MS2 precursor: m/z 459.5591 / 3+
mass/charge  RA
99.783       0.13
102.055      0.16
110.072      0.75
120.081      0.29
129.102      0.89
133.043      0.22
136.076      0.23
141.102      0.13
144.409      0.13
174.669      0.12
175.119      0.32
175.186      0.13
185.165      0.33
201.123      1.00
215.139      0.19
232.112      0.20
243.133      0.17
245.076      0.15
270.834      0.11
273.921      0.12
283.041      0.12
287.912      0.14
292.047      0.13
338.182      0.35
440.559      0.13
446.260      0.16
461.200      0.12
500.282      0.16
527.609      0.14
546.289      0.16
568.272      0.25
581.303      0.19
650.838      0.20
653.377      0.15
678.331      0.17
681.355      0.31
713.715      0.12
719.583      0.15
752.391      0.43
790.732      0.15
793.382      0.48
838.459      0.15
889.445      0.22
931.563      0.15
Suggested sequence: DLC[Carbamidomethyl]VHAITEYR (secure)
Modified residues: carbamidomethylation on C3
Theoretical neutral mass: 1375.6554 Da
Intensity explained: 41%
Backbone bonds with an ion: 6 of 10
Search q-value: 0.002
Order not shown by the fragments: D1-V4, T8-E9
Assigned peaks: 175.119 (y(1)+), 338.182 (y(2)+), 568.272 (y(4)+), 681.355 (y(5)+), 752.391 (y(6)+), 889.445 (y(7)+), 201.123 (a(2)+), 102.055 (imm. E), 110.072 (imm. H), 133.043 (imm. C(cam)), 136.076 (imm. Y)

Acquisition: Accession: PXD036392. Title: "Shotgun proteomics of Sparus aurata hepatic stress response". The sample material stems from Sparus aurata. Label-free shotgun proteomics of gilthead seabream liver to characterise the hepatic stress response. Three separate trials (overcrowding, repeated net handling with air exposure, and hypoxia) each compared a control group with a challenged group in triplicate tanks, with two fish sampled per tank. Recorded for this sample: material: liver; trial: overcrowding; time: 54 days. Enzymatic digestion was performed using trypsin. The peptides were measured on Q Exactive.